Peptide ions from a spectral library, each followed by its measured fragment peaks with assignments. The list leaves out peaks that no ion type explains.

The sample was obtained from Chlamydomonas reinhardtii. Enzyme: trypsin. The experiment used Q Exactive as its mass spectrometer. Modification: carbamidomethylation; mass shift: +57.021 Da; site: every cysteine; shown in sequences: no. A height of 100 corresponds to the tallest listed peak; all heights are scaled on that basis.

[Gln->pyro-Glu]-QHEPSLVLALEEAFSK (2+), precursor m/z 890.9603
249.10;7 = b2
378.14;33 = b3
397.24;3 = internal PSLV
452.25;5 = y4
475.19;2 = b4
479.75;2 = b9++
510.33;2 = internal PSLVL
562.22;9 = b5
581.30;4 = y5
581.37;2 = internal PSLVLA
647.32;4 = a6
657.30;13 = b6-H2O
675.31;16 = b6
702.40;1 = y13++
710.33;11 = y6
746.38;7 = a7
766.92;4 = y14++
774.38;17 = b7
823.41;6 = y7
881.96;2 = p-H2O++
887.47;12 = b8
894.46;7 = y8
958.50;8 = b9
1007.54;12 = y9
1106.60;10 = y10
1219.69;1 = y11
1403.79;7 = y13
1780.92;100 = p
Assignment confidence: 99%